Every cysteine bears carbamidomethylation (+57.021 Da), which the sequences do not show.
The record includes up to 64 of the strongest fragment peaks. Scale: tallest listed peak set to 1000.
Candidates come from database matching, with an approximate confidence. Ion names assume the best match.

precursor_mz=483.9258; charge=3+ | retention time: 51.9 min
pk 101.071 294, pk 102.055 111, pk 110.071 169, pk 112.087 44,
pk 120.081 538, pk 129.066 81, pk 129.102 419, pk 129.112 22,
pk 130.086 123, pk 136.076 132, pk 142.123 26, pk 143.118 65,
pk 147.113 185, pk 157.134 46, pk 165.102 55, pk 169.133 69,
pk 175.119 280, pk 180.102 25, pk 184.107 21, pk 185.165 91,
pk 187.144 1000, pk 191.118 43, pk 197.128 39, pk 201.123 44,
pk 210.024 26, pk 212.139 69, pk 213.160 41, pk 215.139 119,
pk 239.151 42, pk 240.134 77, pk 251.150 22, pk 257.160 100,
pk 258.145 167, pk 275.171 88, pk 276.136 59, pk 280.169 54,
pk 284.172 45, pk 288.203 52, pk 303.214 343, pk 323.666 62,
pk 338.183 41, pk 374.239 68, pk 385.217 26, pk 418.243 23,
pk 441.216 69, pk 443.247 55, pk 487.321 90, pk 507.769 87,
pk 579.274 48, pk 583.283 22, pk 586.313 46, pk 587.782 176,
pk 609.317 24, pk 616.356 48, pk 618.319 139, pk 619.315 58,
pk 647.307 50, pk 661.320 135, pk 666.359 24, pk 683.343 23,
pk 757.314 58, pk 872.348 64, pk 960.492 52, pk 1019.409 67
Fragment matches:
147.113 y1 +K
275.171 y2 +Q
374.239 y3 +V
487.321 y4 +L
616.356 y5 +E
960.492 y8 +ENT
618.319 y10 2+ +M[Oxidation]K
215.139 b2 +TI
619.315 b5 +M[Oxidation]KE
129.102 y1-H2O
130.086 y1-NH3
257.160 y2-H2O
258.145 y2-NH3
609.317 y10-H2O 2+
197.128 b2-H2O
187.144 a2
443.247 TELV internal
101.071 imm Q
102.055 imm E
Interpretation: TIM[Oxidation]KENTELVQK
Confidence: 0.99
Lower-ranked matches: none in contention
PTMs: oxidation on M3
Chemical formula: C61H108N16O22S
Mass error: +0.8 ppm
Intensity explained: 47%
Bonds covered: 8 of 11
From protein: Transport and Golgi organization protein 1 homolog (MIA3, Q5JRA6)
Residues: 1222-1233
Organism: Homo sapiens
Order not fixed by the main ion series: T1-I2, M3-K4, N6-T7

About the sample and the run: The material is from Homo sapiens. Recorded for this sample: strain: primary erythroid progenitor (CFU-E) cells; material: whole cell lysate; clinical group: healthy donor; treatment: unstimulated, growth factor deprived; method: label-free LC-MS/MS, Q Exactive. Digestion enzyme: trypsin. Fragmentation was carried out by HCD.